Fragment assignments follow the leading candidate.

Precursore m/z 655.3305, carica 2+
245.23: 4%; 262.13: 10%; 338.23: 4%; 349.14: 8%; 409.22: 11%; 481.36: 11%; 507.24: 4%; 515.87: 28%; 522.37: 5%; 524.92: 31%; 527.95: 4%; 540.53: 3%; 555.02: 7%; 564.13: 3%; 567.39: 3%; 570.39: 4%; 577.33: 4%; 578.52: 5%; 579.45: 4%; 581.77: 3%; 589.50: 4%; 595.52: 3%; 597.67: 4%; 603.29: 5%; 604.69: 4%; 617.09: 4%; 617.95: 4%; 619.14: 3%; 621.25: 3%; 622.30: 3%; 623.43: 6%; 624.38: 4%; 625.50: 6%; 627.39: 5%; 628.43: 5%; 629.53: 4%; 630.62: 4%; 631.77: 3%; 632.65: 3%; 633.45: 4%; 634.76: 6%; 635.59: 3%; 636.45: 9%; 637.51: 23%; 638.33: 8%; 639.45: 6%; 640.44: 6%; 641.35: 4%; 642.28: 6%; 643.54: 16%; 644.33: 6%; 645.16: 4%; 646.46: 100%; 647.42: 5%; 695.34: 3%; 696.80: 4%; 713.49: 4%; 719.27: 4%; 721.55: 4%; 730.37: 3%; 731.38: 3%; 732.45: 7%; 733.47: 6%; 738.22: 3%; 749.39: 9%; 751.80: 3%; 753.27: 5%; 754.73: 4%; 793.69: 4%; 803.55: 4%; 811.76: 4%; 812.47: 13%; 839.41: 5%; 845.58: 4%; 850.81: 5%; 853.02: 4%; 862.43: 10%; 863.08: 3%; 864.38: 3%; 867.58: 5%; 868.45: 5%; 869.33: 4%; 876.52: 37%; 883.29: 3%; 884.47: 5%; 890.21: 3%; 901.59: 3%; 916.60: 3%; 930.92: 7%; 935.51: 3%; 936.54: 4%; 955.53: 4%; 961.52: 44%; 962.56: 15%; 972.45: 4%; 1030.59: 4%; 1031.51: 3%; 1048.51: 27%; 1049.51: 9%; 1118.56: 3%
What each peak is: 338.23 [y2+], 409.22 [y3+], 522.37 [y4+], 636.45 [y5+], 749.39 [y6+], 864.38 [y7+], 961.52 [y8+], 481.36 [y8++], 1048.51 [y9+], 524.92 [y9++], 262.13 [b2+], 349.14 [b3+], 972.45 [b9+], 732.45 [y6-NH3+], 515.87 [y9-H2O++], 884.47 [b8-NH3+], 955.53 [b9-NH3+], 1118.56 [b10-NH3+], 646.46 [prec-H2O++], 962.56 [y8+ isotope], 1049.51 [y9+ isotope]
Best candidate: FNSPDLNIAYR (confidence 99%)
Mods: none; Intensity explained: 47%; Bonds covered: 8 of 10; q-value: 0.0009; Protein: magnesium chelatase (KP509_29G000200, A0A8T2R3X6); Neutral mass: 1308.646 Da

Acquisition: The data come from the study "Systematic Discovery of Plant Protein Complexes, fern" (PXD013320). Sample species: Ceratopteris richardii. Conditions of this sample: run type: fraction series; material: frond extract; extract: native extract, size exclusion chromatography. The enzyme used for digestion was trypsin. Acquired on Orbitrap Fusion. Low-resolution MS/MS; allow 0.5 m/z on fragment masses.